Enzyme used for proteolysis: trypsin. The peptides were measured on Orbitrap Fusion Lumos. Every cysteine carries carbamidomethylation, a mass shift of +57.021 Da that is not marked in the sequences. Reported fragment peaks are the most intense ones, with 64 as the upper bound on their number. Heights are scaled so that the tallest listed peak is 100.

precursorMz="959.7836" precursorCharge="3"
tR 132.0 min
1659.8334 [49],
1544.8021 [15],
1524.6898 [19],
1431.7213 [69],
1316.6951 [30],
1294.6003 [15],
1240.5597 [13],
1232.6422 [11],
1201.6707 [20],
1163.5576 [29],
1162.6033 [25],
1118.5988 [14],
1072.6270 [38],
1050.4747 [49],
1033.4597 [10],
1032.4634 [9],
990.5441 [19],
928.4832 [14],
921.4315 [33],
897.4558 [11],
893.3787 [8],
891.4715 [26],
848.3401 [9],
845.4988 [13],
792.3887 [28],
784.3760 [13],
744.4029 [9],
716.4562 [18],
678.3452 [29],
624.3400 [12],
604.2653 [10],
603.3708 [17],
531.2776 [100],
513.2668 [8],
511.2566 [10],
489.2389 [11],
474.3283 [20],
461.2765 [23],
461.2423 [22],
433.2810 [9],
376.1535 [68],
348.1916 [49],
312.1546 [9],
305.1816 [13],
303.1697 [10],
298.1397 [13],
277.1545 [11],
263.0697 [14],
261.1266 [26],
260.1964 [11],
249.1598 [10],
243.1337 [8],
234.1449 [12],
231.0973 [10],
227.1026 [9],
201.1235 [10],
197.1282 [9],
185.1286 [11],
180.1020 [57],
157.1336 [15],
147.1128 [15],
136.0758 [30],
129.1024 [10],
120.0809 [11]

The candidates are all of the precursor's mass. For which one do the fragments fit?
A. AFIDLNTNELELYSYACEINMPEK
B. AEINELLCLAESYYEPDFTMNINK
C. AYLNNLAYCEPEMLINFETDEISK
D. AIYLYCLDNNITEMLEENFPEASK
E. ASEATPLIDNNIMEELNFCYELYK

D, which is AIYLYCLDNNITEMLEENFPEASK. Matched ions (b and y): 1 for A, 1 for B, 3 for C, 18 for D and 1 for E.

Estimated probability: 99%
Annotated peaks: 531.2776 is y5, 1050.4747 is y9, 348.1916 is b3, 921.4315 is y8, 136.0758 is immonium Y, 678.3452 is y6, 1163.5576 is y10, 792.3887 is y7, 461.2765 is b4, 1524.6898 is y13, 147.1128 is y1, 157.1336 is a2, 1294.6003 is y11, 305.1816 is y3, 298.1397 is internal PEA, 1240.5597 is b10, 784.3760 is b6, 624.3400 is b5, 234.1449 is y2, 120.0809 is immonium F, 897.4558 is b7, 185.1286 is b2, 277.1545 is internal IY, 129.1024 is y1-H2O, 249.1598 is internal IY-CO, 1033.4597 is y9-H2O isotope, 231.0973 is internal TE, 433.2810 is a4, 1032.4634 is y9-H2O, 227.1026 is internal PE, 243.1337 is internal LE, 513.2668 is y5-H2O